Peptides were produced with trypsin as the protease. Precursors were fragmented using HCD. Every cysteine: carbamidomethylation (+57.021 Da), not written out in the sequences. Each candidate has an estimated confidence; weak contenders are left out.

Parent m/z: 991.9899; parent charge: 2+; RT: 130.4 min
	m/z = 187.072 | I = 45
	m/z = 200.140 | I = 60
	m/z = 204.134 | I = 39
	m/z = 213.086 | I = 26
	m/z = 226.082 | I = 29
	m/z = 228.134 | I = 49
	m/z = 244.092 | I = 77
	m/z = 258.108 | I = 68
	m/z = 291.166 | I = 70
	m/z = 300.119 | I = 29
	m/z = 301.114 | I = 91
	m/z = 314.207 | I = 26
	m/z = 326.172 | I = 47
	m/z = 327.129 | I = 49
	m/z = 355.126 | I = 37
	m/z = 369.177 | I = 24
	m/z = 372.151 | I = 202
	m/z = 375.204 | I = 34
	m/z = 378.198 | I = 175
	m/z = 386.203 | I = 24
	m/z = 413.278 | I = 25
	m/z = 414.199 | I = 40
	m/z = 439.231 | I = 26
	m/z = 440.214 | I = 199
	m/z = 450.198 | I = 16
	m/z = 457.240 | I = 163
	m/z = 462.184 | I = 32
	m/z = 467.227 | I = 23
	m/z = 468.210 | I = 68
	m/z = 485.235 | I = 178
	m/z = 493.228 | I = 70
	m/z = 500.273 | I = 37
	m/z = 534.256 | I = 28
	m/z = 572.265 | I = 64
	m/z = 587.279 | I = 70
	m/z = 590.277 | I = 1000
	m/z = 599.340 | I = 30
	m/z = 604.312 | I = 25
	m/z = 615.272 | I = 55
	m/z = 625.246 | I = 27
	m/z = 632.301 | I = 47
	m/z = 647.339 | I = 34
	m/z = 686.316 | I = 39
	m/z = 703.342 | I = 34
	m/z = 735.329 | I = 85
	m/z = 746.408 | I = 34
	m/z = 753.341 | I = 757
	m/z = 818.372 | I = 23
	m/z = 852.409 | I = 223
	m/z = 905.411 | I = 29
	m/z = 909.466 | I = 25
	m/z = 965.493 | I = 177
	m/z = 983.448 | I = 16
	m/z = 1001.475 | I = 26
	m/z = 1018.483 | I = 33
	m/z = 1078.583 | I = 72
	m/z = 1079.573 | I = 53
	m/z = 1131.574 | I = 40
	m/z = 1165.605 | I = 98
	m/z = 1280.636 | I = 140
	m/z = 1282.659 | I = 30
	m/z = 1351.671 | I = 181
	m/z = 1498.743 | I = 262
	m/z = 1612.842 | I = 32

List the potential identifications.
{"AGENIFADSLLVYPDSSGK": "very strong, 99%"}

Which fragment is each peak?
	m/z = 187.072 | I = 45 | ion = int. GE
	m/z = 200.140 | I = 60 | ion = int. NI-CO
	m/z = 204.134 | I = 39 | ion = y(2)
	m/z = 213.086 | I = 26 | ion = int. PD
	m/z = 226.082 | I = 29 | ion = int. EN-H2O
	m/z = 228.134 | I = 49 | ion = int. NI
	m/z = 244.092 | I = 77 | ion = int. EN
	m/z = 258.108 | I = 68 | ion = b(3)
	m/z = 291.166 | I = 70 | ion = y(3)
	m/z = 300.119 | I = 29 | ion = int. PDS
	m/z = 301.114 | I = 91 | ion = int. GEN
	m/z = 314.207 | I = 26 | ion = int. SLL
	m/z = 326.172 | I = 47 | ion = none
	m/z = 327.129 | I = 49 | ion = none
	m/z = 355.126 | I = 37 | ion = b(4)-NH3
	m/z = 369.177 | I = 24 | ion = none
	m/z = 372.151 | I = 202 | ion = b(4)
	m/z = 375.204 | I = 34 | ion = int. NIF
	m/z = 378.198 | I = 175 | ion = y(4)
	m/z = 386.203 | I = 24 | ion = none
	m/z = 413.278 | I = 25 | ion = int. SLLV
	m/z = 414.199 | I = 40 | ion = int. GENI
	m/z = 439.231 | I = 26 | ion = none
	m/z = 440.214 | I = 199 | ion = none
	m/z = 450.198 | I = 16 | ion = none
	m/z = 457.240 | I = 163 | ion = a(5)
	m/z = 462.184 | I = 32 | ion = none
	m/z = 467.227 | I = 23 | ion = b(5)-H2O
	m/z = 468.210 | I = 68 | ion = b(5)-NH3
	m/z = 485.235 | I = 178 | ion = b(5)
	m/z = 493.228 | I = 70 | ion = y(5)
	m/z = 500.273 | I = 37 | ion = none
	m/z = 534.256 | I = 28 | ion = none
	m/z = 572.265 | I = 64 | ion = y(6)-H2O
	m/z = 587.279 | I = 70 | ion = none
	m/z = 590.277 | I = 1000 | ion = y(6)
	m/z = 599.340 | I = 30 | ion = none
	m/z = 604.312 | I = 25 | ion = a(6)
	m/z = 615.272 | I = 55 | ion = b(6)-NH3
	m/z = 625.246 | I = 27 | ion = none
	m/z = 632.301 | I = 47 | ion = b(6)
	m/z = 647.339 | I = 34 | ion = none
	m/z = 686.316 | I = 39 | ion = b(7)-NH3
	m/z = 703.342 | I = 34 | ion = b(7)
	m/z = 735.329 | I = 85 | ion = y(7)-H2O
	m/z = 746.408 | I = 34 | ion = none
	m/z = 753.341 | I = 757 | ion = y(7)
	m/z = 818.372 | I = 23 | ion = b(8)
	m/z = 852.409 | I = 223 | ion = y(8)
	m/z = 905.411 | I = 29 | ion = none
	m/z = 909.466 | I = 25 | ion = none
	m/z = 965.493 | I = 177 | ion = y(9)
	m/z = 983.448 | I = 16 | ion = none
	m/z = 1001.475 | I = 26 | ion = none
	m/z = 1018.483 | I = 33 | ion = b(10)
	m/z = 1078.583 | I = 72 | ion = y(10)
	m/z = 1079.573 | I = 53 | ion = none
	m/z = 1131.574 | I = 40 | ion = b(11)
	m/z = 1165.605 | I = 98 | ion = y(11)
	m/z = 1280.636 | I = 140 | ion = y(12)
	m/z = 1282.659 | I = 30 | ion = none
	m/z = 1351.671 | I = 181 | ion = y(13)
	m/z = 1498.743 | I = 262 | ion = y(14)
	m/z = 1612.842 | I = 32 | ion = none